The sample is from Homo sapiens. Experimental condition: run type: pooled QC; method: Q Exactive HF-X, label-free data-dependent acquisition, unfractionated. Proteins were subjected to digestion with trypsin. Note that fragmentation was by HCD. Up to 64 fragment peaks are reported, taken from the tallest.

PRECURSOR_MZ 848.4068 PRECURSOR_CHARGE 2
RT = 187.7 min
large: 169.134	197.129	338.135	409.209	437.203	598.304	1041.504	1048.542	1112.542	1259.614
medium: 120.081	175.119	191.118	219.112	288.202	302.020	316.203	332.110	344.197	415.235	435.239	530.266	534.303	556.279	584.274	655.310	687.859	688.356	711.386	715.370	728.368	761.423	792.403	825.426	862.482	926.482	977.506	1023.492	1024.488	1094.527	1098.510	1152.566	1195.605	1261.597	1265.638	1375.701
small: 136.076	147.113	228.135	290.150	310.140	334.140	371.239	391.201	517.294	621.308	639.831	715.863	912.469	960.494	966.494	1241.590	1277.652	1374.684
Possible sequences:
  [-17.0265]-QEPVFADTNIYM[+15.9949]LR (99%)
PTMs: cyclisation to pyroglutamate on the N-terminus and oxidation on M12
Formula: C76H114N18O24S
Share of listed intensity explained: 85%
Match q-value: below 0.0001
Protein: Histone-lysine N-methyltransferase SMYD1 (SMYD1, Q8NB12)
Residues: 339-352
Organism: Homo sapiens
Precursor neutral mass: 1694.799 Da
Order taken from the database: Q1-E2
Fragment matches: 169.134 int PV-CO, 437.203 b4, 1112.542 y9, 338.135 b3, 1041.504 y8, 409.209 a4, 1259.614 y10, 1048.542 y9-CH4SO, 598.304 y4, 197.129 int PV, 977.506 y8-CH4SO, 1195.605 y10-CH4SO, 926.482 y7, 120.081 imm F, 584.274 b5, 175.119 y1, 825.426 y6, 862.482 y7-CH4SO, 534.303 y4-CH4SO, 288.202 y2, 344.197 int PVF, 711.386 y5, 435.239 y3, 556.279 a5, 728.368 y12++, 655.310 b6, 191.118 int FA-CO, 1024.488 y8-NH3, 1098.510 b10, 415.235 int PVFA, 1094.527 y9-H2O, 219.112 int FA, 1023.492 y8-H2O, 334.140 int FAD, 391.201 int NIY, 1241.590 y10-H2O, 310.140 a3, 228.135 int NI, 621.308 y10-H2O++, 136.076 imm Y, 371.239 y3-CH4SO